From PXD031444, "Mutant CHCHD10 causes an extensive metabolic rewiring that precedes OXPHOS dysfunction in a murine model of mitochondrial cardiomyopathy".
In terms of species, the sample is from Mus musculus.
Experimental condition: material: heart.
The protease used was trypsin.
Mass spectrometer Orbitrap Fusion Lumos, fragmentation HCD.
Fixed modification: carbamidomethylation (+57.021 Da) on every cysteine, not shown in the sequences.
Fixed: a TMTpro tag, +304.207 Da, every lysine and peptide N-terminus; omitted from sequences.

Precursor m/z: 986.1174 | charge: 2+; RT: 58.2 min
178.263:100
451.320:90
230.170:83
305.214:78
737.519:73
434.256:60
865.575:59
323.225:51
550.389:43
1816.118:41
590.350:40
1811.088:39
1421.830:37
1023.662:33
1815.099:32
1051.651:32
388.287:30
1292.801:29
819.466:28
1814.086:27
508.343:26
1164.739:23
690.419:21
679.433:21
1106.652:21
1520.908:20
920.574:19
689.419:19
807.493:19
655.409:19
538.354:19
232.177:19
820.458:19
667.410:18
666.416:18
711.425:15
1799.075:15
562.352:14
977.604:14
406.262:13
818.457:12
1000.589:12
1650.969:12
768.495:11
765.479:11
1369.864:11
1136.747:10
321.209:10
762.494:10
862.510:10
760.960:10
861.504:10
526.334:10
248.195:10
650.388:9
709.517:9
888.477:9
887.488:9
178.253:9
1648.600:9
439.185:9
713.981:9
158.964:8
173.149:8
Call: KQWLQEVK, probability 99%
Calculated monoisotopic mass: 1970.2135 Da
Precursor error: +3.4 ppm
Intensity explained: 41%
Backbone bonds with an ion: 7 of 7
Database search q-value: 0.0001
Protein: Aspartate aminotransferase, mitochondrial (Got2, P05202)
Species: Mus musculus
Measured neutral mass: 1970.220 Da
Order not fixed by the main ion series: none
Fragment matches:
178.263:100 <n/a>
451.320:90 <y1>
230.170:83 <n/a>
305.214:78 <intact tag>
737.519:73 <b1>
434.256:60 <n/a>
865.575:59 <b2>
323.225:51 <n/a>
550.389:43 <y2>
1816.118:41 <n/a>
590.350:40 <n/a>
1811.088:39 <n/a>
1421.830:37 <b6>
1023.662:33 <a3>
1815.099:32 <n/a>
1051.651:32 <b3>
388.287:30 <n/a>
1292.801:29 <b5>
819.466:28 <n/a>
1814.086:27 <n/a>
508.343:26 <n/a>
1164.739:23 <b4>
690.419:21 <n/a>
679.433:21 <y3>
1106.652:21 <y6>
1520.908:20 <b7>
920.574:19 <y5>
689.419:19 <n/a>
807.493:19 <y4>
655.409:19 <n/a>
538.354:19 <n/a>
232.177:19 <n/a>
820.458:19 <n/a>
667.410:18 <n/a>
666.416:18 <n/a>
711.425:15 <b6++>
1799.075:15 <n/a>
562.352:14 <n/a>
977.604:14 <parent-NH3++>
406.262:13 <n/a>
818.457:12 <n/a>
1000.589:12 <n/a>
1650.969:12 <n/a>
768.495:11 <n/a>
765.479:11 <n/a>
1369.864:11 <n/a>
1136.747:10 <a4>
321.209:10 <n/a>
762.494:10 <n/a>
862.510:10 <n/a>
760.960:10 <b7++>
861.504:10 <n/a>
526.334:10 <n/a>
248.195:10 <n/a>
650.388:9 <n/a>
709.517:9 <a1>
888.477:9 <n/a>
887.488:9 <n/a>
178.253:9 <n/a>
1648.600:9 <n/a>
439.185:9 <n/a>
713.981:9 <n/a>
158.964:8 <n/a>
173.149:8 <n/a>